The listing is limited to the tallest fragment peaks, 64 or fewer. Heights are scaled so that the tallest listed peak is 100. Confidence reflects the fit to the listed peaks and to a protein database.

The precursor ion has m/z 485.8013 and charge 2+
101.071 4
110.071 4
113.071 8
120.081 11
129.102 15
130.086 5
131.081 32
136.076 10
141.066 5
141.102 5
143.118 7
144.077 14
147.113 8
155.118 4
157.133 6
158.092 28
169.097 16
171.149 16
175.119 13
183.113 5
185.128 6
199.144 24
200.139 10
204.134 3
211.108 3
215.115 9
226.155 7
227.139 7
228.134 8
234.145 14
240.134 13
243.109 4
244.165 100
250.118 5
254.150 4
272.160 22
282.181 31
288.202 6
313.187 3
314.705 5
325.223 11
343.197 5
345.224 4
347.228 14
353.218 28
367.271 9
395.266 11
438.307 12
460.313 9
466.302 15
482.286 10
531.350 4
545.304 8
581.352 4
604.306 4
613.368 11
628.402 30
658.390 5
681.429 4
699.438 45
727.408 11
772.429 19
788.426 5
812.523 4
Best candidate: (+57.02)-TIAPALISK
Confidence: 0.70
Ion assignments:
244.17,a2
699.44,y7
131.08,a1
282.18,int IAP
628.40,y6
353.22,int IAPA
272.16,b2
129.10,y1-H2O
347.23,y3
234.15,y2
240.13,int APA
395.27,int PALI
460.31,y4
147.11,y1
343.20,b3
130.09,y1-NH3
314.71,y6++
812.52,y8
531.35,y5
681.43,y7-H2O
254.15,b2-H2O

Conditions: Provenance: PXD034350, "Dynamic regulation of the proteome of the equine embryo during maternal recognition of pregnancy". Material from Equus caballus was analysed. The peptides come from proteins digested with trypsin. Fragmentation by HCD; spectra measured on Q Exactive HF.